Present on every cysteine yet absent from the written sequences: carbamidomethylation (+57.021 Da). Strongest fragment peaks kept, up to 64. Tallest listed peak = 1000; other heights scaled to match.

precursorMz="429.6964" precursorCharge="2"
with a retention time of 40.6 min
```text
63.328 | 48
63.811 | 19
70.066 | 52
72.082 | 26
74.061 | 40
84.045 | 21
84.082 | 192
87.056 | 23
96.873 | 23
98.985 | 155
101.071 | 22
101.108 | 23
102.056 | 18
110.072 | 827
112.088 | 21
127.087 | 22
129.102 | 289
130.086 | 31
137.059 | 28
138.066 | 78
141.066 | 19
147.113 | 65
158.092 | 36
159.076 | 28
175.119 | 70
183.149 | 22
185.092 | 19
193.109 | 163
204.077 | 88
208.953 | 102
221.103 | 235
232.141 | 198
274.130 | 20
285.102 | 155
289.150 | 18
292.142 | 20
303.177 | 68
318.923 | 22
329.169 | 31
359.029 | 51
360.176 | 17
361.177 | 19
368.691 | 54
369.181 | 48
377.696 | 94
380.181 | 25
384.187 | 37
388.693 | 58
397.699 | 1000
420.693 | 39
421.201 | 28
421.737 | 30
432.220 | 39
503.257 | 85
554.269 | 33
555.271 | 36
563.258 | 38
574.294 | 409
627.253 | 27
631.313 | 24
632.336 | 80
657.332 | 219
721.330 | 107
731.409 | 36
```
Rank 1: HM(ox)AAAEGR
How sure: fairly high
Chemical formula: C33H55N13O12S | Calculated mass: 857.3814 Da | Backbone bonds with an ion: 6 of 7 | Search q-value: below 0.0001 | Measured neutral mass: 857.378 Da | Residues whose order the peaks leave open: A5-E6
Fragment ions: {"y1 +R": 175.119, "y2 +G": 232.141, "y4 +AE": 432.220, "y5 +A": 503.257, "y6 +A": 574.294, "y7 +M(ox)": 721.330, "b2 +HM(ox)": 285.102, "b6": 627.253, "y1-NH3": 158.092, "y7-CH4SO": 657.332, "b2-CH4SO": 221.103, "b3-CH4SO": 292.142, "b6-CH4SO": 563.258, "p-CH4SO(2+)": 397.699, "p-H2O(2+)": 420.693, "immonium E-H2O": 84.045, "immonium E": 102.056, "immonium H": 110.072, "immonium R-NH3": 112.088}

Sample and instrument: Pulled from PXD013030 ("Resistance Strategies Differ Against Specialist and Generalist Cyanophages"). The sample: organism: Synechococcus; treatment: cyanophage infection. Proteolysis: trypsin. The fragmentation method was HCD, and the measurements were made on Q Exactive.